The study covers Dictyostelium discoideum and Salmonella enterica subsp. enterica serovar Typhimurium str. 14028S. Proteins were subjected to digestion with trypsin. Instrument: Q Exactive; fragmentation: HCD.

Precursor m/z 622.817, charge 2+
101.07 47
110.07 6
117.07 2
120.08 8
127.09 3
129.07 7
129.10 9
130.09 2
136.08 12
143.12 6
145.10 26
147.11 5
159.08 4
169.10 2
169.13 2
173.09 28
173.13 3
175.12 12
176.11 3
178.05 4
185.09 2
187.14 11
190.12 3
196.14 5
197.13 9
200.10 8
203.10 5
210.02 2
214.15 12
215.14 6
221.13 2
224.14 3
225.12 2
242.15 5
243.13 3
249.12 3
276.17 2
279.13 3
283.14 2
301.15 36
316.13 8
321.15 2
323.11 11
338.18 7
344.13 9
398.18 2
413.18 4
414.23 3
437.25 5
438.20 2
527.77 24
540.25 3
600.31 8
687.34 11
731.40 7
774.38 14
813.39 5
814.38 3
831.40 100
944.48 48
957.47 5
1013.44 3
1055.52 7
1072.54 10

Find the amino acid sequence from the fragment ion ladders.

Charge 2+ and m/z 622.817 put the neutral mass of the precursor at 1243.619 Da.

y series (read from the C-terminus; start 19.018, water plus a proton):
y1 175.12: +156.10 = R
y2 338.18: +163.06 = Y
y3 437.25: +99.07 = V
y4 600.31: +163.06 = Y
y5 687.34: +87.03 = S
y6 774.38: +87.04 = S
y7 831.40: +57.02 = G
y8 944.48: +113.08 = L/I
y9 1072.54: +128.06 = Q
Final y -> MH+: 172.09 = perhaps A + T (order unknown)

Beginning at a proton (1.007), read the b ions from the N-terminus:
b2 173.09: +172.08 = perhaps A + T (order unknown)
b3 301.15: +128.06 = Q
b4 414.23: +113.08 = L/I

These singly charged ions give only part of the sequence: [gap 172.08]QLGSSYVYR. I and L are not distinguished.

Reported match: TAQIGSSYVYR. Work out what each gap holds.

TA weighs 172.085, for the gap of 172.08.
The peptide's calculated mass is 1243.620 Da.

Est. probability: 99%
Matched peaks: y1 (175.12), y2 (338.18), y3 (437.25), y4 (600.31), y5 (687.34), y6 (774.38), y7 (831.40), y8 (944.48), y9 (1072.54), b2 (173.09), b3 (301.15), b4 (414.23), y2-NH3 (321.15), y7-H2O (813.39), y9-NH3 (1055.52), y9-H2O++ (527.77), b3-H2O (283.14), a2 (145.10), internal AQ (200.10), internal QI-CO (214.15), internal QI (242.15), imm(Q) (101.07), imm(Y) (136.08)